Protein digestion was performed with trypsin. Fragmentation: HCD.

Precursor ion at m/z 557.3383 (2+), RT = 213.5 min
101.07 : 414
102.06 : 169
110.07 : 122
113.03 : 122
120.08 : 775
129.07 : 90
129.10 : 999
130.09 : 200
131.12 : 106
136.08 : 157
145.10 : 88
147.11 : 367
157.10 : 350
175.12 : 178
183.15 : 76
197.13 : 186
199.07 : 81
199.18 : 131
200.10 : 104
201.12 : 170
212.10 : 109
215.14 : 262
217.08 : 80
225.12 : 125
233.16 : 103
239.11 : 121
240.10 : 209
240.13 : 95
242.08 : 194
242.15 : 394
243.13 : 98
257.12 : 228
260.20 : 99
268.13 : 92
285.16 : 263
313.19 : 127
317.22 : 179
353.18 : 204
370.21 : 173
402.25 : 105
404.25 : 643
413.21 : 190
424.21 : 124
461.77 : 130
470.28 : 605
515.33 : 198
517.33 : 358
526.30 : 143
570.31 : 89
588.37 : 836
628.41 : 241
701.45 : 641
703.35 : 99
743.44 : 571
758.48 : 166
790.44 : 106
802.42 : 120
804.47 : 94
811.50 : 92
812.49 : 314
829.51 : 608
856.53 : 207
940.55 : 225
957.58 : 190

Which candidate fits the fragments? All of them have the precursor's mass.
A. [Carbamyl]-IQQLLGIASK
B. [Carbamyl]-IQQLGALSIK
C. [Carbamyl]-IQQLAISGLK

C, peptide [Carbamyl]-IQQLAISGLK. Match counts for b and y ions: 9 for A, 10 for B and 13 for C.

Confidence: almost certain
Fragment matches: immonium Q at 101.07; a1 at 129.10; y1-NH3 at 130.09; y1 at 147.11; b1 at 157.10; internal IS at 201.12; internal QL at 242.15; internal QQ at 257.12; y2 at 260.20; b2-NH3 at 268.13; b2 at 285.16; internal QLA at 313.19; y3 at 317.22; internal QQL at 370.21; y4 at 404.25; b3 at 413.21; y9-H2O^2+ at 470.28; y5 at 517.33; b4 at 526.30; y6 at 588.37; y7 at 701.45; y8-H2O at 811.50; y8-NH3 at 812.49; y8 at 829.51; y9-NH3 at 940.55; y9 at 957.58